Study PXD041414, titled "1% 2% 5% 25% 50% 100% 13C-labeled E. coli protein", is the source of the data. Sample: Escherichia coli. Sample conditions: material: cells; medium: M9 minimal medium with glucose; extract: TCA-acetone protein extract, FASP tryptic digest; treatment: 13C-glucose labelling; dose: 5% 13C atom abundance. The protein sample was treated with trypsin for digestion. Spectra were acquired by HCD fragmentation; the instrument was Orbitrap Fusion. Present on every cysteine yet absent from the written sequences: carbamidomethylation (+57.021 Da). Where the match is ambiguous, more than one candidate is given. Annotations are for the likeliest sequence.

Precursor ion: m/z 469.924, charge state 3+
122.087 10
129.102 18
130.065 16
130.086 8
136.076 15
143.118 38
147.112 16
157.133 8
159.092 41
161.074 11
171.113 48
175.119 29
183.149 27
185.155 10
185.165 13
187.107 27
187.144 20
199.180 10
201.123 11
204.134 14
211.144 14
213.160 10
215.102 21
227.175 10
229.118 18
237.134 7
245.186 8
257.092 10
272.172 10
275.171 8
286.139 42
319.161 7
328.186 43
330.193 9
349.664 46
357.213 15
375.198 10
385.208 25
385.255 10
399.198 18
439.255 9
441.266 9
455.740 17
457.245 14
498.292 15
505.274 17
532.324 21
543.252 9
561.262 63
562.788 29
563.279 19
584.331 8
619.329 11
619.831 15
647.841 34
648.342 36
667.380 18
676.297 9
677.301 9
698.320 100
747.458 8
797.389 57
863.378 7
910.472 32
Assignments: 175.12 [y1], 375.20 [y3], 561.26 [y5], 698.32 [y6], 349.66 [y6^2], 797.39 [y7], 399.20 [y7^2], 910.47 [y8], 455.74 [y8^2], 505.27 [y9^2], 562.79 [y10^2], 619.33 [y11^2], 647.84 [y12^2], 171.11 [b2], 498.29 [b5], 543.25 [y5-H2O], 143.12 [a2], 185.17 [internal-VL-CO], 187.11 [internal-DV-CO], 201.12 [internal-LD-CO], 213.16 [internal-VL], 215.10 [internal-DV], 229.12 [internal-LD], 237.13 [internal-VH], 286.14 [internal-GLD], 328.19 [internal-LDV], 385.21 [internal-GLDV], 619.83 [y11^2 isotope], 648.34 [y12^2 isotope]
Suggested sequence: LGLDVLVHGEAER (confidence 0.99)
PTMs: none | Explained intensity: 65% | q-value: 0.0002 | From protein: 5-methyltetrahydropteroyltriglutamate--homocysteine methyltransferase (metE, Q8X8L5) | Organism: Escherichia coli | Measured neutral mass: 1406.750 Da | Residues whose order the peaks leave open: G9-E10, A11-E12